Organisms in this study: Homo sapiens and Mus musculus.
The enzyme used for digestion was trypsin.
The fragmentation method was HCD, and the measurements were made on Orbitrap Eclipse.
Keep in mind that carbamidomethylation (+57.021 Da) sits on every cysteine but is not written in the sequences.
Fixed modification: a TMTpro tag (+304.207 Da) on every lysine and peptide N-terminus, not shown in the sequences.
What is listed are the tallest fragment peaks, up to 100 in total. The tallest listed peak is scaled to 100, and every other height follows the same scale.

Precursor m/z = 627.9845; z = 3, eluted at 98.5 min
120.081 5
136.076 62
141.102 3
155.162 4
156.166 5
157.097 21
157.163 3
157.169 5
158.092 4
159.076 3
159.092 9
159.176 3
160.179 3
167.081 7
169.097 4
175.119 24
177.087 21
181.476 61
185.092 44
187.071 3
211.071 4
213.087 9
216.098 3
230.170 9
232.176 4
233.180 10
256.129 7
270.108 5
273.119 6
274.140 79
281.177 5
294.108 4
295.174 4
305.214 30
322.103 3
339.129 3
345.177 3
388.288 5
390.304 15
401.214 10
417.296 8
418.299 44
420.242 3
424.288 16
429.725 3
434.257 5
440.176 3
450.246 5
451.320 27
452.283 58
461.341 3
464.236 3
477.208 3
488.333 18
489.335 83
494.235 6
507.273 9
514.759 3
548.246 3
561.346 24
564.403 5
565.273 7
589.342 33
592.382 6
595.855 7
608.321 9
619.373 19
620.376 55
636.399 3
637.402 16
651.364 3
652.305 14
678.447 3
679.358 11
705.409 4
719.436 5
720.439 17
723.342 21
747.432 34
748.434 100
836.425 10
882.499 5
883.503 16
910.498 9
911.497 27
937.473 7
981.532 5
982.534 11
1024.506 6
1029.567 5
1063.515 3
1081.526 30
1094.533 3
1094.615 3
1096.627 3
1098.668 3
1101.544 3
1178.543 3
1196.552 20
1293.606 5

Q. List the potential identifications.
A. FHPN[+0.9840]GSTLASAGFDR 0.99

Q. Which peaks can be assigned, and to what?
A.
ion	m/z
y1 +R	175.119
y4 +GFD	494.235
y5 +A	565.273
y6 +S	652.305
y7 +A	723.342
y8 +L	836.425
y9 +T	937.473
y10 +S	1024.506
y11 +G	1081.526
y12 +N[+0.9840]	1196.552
y13 +P	1293.606
b1 +F	452.283
b2 +H	589.342
b2^2	295.174
b4^2 +PN[+0.9840]	401.214
b5^2 +G	429.725
y1-NH3	158.092
y2-NH3	273.119
y4-NH3	477.208
y5-NH3	548.246
y11-H2O	1063.515
y12-H2O	1178.543
b6-H2O^2	464.236
b7-H2O^2	514.759
a1	424.288
a2	561.346
int SAG	216.098
int PN[+0.9840]G	270.108
imm. F	120.081
whole tag	305.214